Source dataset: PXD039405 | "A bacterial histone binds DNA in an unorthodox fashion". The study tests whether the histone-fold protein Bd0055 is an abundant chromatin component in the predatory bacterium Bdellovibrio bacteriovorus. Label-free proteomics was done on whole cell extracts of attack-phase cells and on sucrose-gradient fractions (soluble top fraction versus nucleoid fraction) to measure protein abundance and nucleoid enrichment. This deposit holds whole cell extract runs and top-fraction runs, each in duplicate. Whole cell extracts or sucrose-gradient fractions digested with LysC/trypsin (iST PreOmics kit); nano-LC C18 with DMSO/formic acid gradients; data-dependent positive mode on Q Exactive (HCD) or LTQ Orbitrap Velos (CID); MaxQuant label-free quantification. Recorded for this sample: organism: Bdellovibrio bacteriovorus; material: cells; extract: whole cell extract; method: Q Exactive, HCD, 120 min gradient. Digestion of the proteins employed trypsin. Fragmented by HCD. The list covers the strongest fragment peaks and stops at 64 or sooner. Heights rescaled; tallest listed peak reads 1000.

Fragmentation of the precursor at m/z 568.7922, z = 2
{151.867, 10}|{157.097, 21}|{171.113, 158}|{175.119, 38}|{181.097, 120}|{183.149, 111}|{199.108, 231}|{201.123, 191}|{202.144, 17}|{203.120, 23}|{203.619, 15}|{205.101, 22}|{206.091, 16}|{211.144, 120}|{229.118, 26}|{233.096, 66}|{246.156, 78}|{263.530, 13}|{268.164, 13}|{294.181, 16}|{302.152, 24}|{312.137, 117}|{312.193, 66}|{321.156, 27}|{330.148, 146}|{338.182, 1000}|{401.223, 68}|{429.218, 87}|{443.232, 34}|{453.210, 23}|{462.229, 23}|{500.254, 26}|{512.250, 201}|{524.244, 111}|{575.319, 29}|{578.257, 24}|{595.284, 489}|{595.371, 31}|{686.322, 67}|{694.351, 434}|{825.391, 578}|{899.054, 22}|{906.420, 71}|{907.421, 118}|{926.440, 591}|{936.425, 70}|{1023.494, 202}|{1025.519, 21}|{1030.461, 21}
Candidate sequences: {"IPTMVAADYR": "99%"}
Modifications: none; Calculated mass: 1135.5696 Da; Precursor mass error: +0.2 ppm; Explained intensity: 84%; Bonds covered: 9 of 9; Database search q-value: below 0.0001; Measured neutral mass: 1135.570 Da; Order not shown by the fragments: none
Interpreted peaks:
{151.867, 10} [?]|{157.097, 21} [?]|{171.113, 158} [int VA]|{175.119, 38} [y1]|{181.097, 120} [int PT-H2O]|{183.149, 111} [a2]|{199.108, 231} [int PT]|{201.123, 191} [?]|{202.144, 17} [?]|{203.120, 23} [?]|{203.619, 15} [?]|{205.101, 22} [int TM-CO]|{206.091, 16} [?]|{211.144, 120} [b2]|{229.118, 26} [?]|{233.096, 66} [int TM]|{246.156, 78} [?]|{263.530, 13} [?]|{268.164, 13} [?]|{294.181, 16} [b3-H2O]|{302.152, 24} [int MVA]|{312.137, 117} [int PTM-H2O]|{312.193, 66} [b3]|{321.156, 27} [y2-NH3]|{330.148, 146} [int PTM]|{338.182, 1000} [y2]|{401.223, 68} [?]|{429.218, 87} [int PTMV]|{443.232, 34} [b4]|{453.210, 23} [y3]|{462.229, 23} [?]|{500.254, 26} [int PTMVA]|{512.250, 201} [y9²⁺]|{524.244, 111} [y4]|{575.319, 29} [?]|{578.257, 24} [y5-NH3]|{595.284, 489} [y5]|{595.371, 31} [?]|{686.322, 67} [?]|{694.351, 434} [y6]|{825.391, 578} [y7]|{899.054, 22} [?]|{906.420, 71} [?]|{907.421, 118} [?]|{926.440, 591} [y8]|{936.425, 70} [?]|{1023.494, 202} [y9]|{1025.519, 21} [?]|{1030.461, 21} [?]